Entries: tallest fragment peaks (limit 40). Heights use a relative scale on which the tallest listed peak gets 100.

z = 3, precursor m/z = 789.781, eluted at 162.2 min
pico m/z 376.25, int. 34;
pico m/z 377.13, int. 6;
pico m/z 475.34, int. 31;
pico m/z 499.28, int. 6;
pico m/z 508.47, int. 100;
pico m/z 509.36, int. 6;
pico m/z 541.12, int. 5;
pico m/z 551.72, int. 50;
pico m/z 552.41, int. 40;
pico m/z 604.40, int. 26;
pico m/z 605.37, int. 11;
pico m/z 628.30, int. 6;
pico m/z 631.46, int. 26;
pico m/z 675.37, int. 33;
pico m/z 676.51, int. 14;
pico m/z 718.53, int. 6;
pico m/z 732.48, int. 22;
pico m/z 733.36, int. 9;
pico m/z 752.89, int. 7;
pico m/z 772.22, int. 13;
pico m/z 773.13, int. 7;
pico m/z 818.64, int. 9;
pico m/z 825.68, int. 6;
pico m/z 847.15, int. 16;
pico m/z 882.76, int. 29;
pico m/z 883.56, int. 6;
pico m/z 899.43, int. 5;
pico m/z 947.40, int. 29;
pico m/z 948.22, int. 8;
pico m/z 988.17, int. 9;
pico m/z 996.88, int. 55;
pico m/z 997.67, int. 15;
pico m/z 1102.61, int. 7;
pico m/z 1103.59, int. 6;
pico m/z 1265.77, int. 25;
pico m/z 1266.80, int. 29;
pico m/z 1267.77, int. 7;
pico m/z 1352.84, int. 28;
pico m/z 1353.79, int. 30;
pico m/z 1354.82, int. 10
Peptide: SLQELFLAHILSPWGAEVK(+229.16) (very strong, 99%)
Modifications: a TMT 6/10/11-plex tag on K19 | Calculated monoisotopic mass: 2366.3201 Da | Matched intensity: 69% | Cleavages seen: 8 of 18 | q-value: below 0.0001 | Protein: Poly [ADP-ribose] polymerase 1 (PARP1, P09874) | Neutral mass: 2366.321 Da | Residues whose order the peaks leave open: S1-F6, L7-L11, P13-W14
Annotated peaks: 508.47 -> y7 2+; 996.88 -> b18 2+; 551.72 -> y8 2+; 376.25 -> y1; 675.37 -> y4; 475.34 -> y2; 882.76 -> b16 2+; 947.40 -> b17 2+ or y15-NH3 2+; 1352.84 -> b12; 604.40 -> y3; 1265.77 -> b11; 732.48 -> y5; 847.15 -> b15 2+; 676.51 -> y4 isotope; 605.37 -> y3 isotope; 818.64 -> b14 2+; 1102.61 -> y8; 1103.59 -> y8 isotope; 718.53 -> b6; 377.13 -> y1 isotope; 825.68 -> y13 2+

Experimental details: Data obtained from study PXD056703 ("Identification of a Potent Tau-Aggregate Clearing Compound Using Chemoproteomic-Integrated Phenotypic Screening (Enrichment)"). This sample is of Homo sapiens origin. Conditions of this sample: strain: SH-SY5Y; material: cell lysate; extract: streptavidin enrichment of probe-labelled proteins. The sample was digested using trypsin. Measured on Orbitrap Fusion Lumos (CID). Expect fragment mass errors of up to 0.5 m/z.